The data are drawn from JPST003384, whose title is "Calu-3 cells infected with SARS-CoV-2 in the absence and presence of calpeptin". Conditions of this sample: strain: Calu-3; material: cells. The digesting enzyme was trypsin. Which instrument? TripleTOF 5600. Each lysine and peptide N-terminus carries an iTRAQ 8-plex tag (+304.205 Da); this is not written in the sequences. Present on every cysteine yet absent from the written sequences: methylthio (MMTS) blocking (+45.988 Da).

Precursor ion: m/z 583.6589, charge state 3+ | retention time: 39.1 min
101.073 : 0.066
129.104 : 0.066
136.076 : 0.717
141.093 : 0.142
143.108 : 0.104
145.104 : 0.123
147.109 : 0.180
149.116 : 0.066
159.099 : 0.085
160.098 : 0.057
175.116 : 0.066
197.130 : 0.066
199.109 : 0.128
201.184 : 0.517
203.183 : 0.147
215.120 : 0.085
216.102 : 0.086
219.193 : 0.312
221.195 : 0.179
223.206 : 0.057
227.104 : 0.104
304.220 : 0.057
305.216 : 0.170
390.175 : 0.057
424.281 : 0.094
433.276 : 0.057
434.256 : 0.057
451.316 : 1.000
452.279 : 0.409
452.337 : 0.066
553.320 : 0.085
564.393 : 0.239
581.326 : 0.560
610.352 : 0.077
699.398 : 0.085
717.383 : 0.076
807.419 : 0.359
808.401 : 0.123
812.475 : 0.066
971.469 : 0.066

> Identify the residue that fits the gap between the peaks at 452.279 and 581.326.
That is a gap of 129.047, so it matches glutamate (E) (residue mass 129.043).

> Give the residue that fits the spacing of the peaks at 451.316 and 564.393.
For a gap of 113.077, the match is leucine or isoleucine (L/I), with residue mass 113.084.

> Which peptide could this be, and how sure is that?
#1 FEPEYSQIK (prob. 0.99)

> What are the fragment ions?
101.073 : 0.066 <unassigned>
129.104 : 0.066 <unassigned>
136.076 : 0.717 <imm. Y>
141.093 : 0.142 <unassigned>
143.108 : 0.104 <unassigned>
145.104 : 0.123 <unassigned>
147.109 : 0.180 <unassigned>
149.116 : 0.066 <unassigned>
159.099 : 0.085 <unassigned>
160.098 : 0.057 <unassigned>
175.116 : 0.066 <unassigned>
197.130 : 0.066 <unassigned>
199.109 : 0.128 <unassigned>
201.184 : 0.517 <unassigned>
203.183 : 0.147 <unassigned>
215.120 : 0.085 <unassigned>
216.102 : 0.086 <unassigned>
219.193 : 0.312 <unassigned>
221.195 : 0.179 <unassigned>
223.206 : 0.057 <unassigned>
227.104 : 0.104 <internal EP>
304.220 : 0.057 <unassigned>
305.216 : 0.170 <unassigned>
390.175 : 0.057 <unassigned>
424.281 : 0.094 <a1>
433.276 : 0.057 <unassigned>
434.256 : 0.057 <unassigned>
451.316 : 1.000 <y1>
452.279 : 0.409 <b1>
452.337 : 0.066 <unassigned>
553.320 : 0.085 <a2>
564.393 : 0.239 <y2>
581.326 : 0.560 <b2>
610.352 : 0.077 <unassigned>
699.398 : 0.085 <unassigned>
717.383 : 0.076 <unassigned>
807.419 : 0.359 <b4>
808.401 : 0.123 <unassigned>
812.475 : 0.066 <unassigned>
971.469 : 0.066 <unassigned>

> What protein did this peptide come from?
La-related protein 1 (LARP1, Q6PKG0), residues 695 to 703.